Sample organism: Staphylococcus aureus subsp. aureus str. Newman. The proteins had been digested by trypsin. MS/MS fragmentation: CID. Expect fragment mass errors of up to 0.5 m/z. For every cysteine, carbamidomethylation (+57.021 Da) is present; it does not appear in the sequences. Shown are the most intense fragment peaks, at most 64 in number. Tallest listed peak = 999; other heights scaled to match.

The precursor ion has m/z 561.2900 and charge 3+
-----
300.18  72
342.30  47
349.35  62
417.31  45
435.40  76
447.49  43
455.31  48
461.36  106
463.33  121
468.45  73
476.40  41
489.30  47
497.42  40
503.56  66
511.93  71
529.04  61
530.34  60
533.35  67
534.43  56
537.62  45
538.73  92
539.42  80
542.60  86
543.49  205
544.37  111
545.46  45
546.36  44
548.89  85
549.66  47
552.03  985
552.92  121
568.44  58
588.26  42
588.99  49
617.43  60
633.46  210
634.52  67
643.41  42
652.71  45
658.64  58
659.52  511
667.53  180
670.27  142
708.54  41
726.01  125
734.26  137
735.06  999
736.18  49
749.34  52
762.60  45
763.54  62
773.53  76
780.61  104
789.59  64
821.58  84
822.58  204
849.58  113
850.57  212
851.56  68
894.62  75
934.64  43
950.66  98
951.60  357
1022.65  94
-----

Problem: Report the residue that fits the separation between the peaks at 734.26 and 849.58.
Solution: The two peaks differ by 115.32; this matches aspartate (D), residue mass 115.03.

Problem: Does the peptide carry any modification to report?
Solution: Yes, record a heavy SILAC label on K9 and a heavy SILAC label on R14.

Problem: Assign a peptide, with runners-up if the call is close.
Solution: NVEYVEDDK(+8.01)QGVLR(+10.01)
Posterior probability: 0.99
Lower-ranked matches: none

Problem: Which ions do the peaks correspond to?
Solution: y7++ (417.31), y9++ (539.42), y10++ (588.99), y11++ (670.27), y12++ (735.06), b6 (734.26), b7 (849.58), b11++ (643.41), b13++ (749.34), y12-H2O++ (726.01), b5-NH3 (588.26)

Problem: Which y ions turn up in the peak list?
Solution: y7, y9, y10, y11 and y12.

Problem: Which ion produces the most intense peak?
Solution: The ion y12++ gives the peak at m/z 735.06; it corresponds to the last 12 residues (EYVEDDKQGVLR), charge 2+.

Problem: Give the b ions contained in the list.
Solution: b6, b7, b11 and b13.